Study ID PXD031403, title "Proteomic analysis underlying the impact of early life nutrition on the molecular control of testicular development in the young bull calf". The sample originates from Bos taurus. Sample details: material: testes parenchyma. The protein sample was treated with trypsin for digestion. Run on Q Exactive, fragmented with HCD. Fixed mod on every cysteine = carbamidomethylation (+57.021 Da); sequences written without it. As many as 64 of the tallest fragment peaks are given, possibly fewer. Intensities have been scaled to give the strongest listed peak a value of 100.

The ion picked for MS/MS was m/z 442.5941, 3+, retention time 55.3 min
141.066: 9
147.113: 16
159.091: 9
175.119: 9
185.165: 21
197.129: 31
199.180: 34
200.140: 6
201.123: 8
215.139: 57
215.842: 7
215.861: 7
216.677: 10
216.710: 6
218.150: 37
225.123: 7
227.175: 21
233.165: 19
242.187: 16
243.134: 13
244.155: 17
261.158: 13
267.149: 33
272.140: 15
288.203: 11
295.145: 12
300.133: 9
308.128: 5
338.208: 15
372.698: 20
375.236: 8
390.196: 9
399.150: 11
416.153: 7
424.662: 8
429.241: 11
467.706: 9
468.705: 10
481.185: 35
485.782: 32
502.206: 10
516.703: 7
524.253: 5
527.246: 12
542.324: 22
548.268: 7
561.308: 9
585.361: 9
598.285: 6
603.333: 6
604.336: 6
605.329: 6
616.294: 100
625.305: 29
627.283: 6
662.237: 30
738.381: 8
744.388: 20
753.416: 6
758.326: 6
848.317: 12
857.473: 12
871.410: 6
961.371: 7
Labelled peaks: y1+ +K (147.113); y2+ +A (218.150); y4+ +GD (390.196); y6+ +PE (616.294); y7+ +K (744.388); y7++ (372.698); y8+ +L (857.473); y8++ (429.241); y9++ +L (485.782); y10++ +I (542.324); b2+ +EI (243.134); y2-H2O+ (200.140); y2-NH3+ (201.123); y6-H2O+ (598.285); y6-NH3++ (300.133); b2-H2O+ (225.123); b3-H2O+ (338.208); a2+ (215.139); internal II-CO (199.180); internal II (227.175); internal LK (242.187); internal PEGD (399.150)
Peptide: EIILLKPEGDAK - firm, 99%
Mods: none; Molecular formula: C60H104N14O19; Calculated monoisotopic mass: 1324.7602 Da; Mass error: +0.2 ppm; Backbone bonds with an ion: 8 of 11; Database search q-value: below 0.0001